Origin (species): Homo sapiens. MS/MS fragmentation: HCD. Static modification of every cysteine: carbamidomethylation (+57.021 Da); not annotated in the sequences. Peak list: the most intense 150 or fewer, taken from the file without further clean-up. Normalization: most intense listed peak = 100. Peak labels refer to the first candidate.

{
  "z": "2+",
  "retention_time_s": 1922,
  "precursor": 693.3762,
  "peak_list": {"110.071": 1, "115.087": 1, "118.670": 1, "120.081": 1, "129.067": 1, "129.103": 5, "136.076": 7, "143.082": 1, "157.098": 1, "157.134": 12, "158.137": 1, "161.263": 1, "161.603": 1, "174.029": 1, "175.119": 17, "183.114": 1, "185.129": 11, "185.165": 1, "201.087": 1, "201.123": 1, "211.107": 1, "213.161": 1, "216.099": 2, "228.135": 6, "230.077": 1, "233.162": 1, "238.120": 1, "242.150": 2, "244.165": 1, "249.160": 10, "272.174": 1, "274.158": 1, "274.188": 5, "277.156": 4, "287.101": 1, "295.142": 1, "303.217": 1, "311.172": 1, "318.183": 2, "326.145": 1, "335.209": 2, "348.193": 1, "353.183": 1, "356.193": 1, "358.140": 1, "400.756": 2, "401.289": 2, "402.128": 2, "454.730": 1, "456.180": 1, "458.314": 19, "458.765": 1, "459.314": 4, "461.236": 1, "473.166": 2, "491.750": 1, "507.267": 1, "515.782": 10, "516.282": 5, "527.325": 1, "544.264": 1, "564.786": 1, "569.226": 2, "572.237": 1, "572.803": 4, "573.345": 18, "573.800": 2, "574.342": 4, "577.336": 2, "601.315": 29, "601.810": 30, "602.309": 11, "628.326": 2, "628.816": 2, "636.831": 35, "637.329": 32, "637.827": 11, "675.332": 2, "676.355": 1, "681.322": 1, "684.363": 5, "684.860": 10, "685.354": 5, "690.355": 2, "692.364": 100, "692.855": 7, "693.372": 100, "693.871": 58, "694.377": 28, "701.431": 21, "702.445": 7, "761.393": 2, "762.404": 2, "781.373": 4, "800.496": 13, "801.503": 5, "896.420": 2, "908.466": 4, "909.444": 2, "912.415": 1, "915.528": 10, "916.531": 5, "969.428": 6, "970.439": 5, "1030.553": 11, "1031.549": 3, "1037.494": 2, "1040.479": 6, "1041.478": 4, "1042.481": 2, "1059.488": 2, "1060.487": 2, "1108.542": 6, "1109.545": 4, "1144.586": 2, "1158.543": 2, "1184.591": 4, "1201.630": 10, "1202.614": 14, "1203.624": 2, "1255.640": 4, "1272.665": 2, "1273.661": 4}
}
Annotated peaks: 129.067: internal-AG | 157.134: a2 | 158.137: a2+i | 175.119: y1 | 185.129: b2 | 185.165: internal-IV-CO | 213.161: internal-IV | 230.077: internal-ND | 242.150: b3 | 274.188: y2 | 287.101: internal-GND | 356.193: b4 | 400.756: y7^2 | 402.128: internal-GNDD | 458.314: y4 | 459.314: y4+i | 507.267: y9-NH3^2 | 515.782: y9^2 | 516.282: y9^2+i | 569.226: b6-NH3 | 572.803: y10^2 | 601.315: y11^2 | 628.326: y12-NH3^2 | 636.831: y12^2 | 637.329: y12^2+i | 637.827: y12^2+2i | 684.363: precursor-H2O^2 | 684.860: precursor-NH3^2 | 693.372: precursor^2 | 693.871: precursor^2+i | 694.377: precursor^2+2i | 701.431: y6 | 800.496: y7 | 801.503: y7+i | 915.528: y8 | 916.531: y8+i | 1030.553: y9 | 1031.549: y9+i | 1184.591: y11-NH3 | 1201.630: y11 | 1255.640: y12-NH3 | 1272.665: y12
Top hit: IAGNDDVKDAIVR (confidence 99%)
Modifications: none; Elemental formula: C58H100N18O21; Error: +4.9 ppm; Intensity explained: 59%; Bonds covered: 10 of 12; From protein: Armadillo repeat-containing protein 6 (ARMC6, Q6NXE6); Species: Homo sapiens; Measured neutral mass: 1384.738 Da; Order taken from the database: K8-D9, A10-I11